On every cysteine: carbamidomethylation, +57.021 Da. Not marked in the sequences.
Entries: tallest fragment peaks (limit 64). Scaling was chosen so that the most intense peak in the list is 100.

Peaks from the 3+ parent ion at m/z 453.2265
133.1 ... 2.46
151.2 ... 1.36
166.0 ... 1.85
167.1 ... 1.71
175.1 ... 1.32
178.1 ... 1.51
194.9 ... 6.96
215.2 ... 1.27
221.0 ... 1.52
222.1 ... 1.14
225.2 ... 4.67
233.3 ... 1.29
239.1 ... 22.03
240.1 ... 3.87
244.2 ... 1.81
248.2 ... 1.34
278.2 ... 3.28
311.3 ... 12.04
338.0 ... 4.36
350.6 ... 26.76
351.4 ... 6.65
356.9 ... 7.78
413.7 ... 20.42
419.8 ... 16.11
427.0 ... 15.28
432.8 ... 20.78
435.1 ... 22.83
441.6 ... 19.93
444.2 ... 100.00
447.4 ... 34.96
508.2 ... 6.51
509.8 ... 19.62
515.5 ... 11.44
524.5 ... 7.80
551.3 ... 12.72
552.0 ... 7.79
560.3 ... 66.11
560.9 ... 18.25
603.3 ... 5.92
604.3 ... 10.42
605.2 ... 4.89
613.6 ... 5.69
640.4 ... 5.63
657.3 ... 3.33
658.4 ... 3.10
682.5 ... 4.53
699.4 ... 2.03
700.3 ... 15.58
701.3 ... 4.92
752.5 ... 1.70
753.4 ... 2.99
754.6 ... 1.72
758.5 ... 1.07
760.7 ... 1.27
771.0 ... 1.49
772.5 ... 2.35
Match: THTGEK(+4)PYECK(+4)
Confidence: 99%
Alternative assignments: -
Chemical formula: C57H80[2H]8N16O20S; Calculated mass: 1356.6584 Da; Precursor error: -0.5 ppm; Cleavages seen: 7 of 10; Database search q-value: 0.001; Neutral mass: 1356.658 Da
Fragment ions: {"133.1": "y1-H2O", "239.1": "b2", "311.3": "y2", "350.6": "y5^2", "419.8": "y10^3", "447.4": "precursor-H2O^3", "508.2": "b5-H2O", "509.8": "y8^2", "515.5": "b9-H2O^2", "524.5": "b9^2", "551.3": "y9-H2O^2", "560.3": "y9^2", "603.3": "y4", "604.3": "b10^2", "700.3": "y5", "701.3": "y5 13C"}

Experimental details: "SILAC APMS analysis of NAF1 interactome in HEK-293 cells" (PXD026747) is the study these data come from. The sample is from Homo sapiens. Recorded for this sample: strain: Flp-In T-REx 293; material: cells; time: 3 h induction. Proteolytic enzyme: trypsin. Mass spectrometer: LTQ Orbitrap Elite. Fragments were measured at unit resolution, so match them within 0.5 m/z.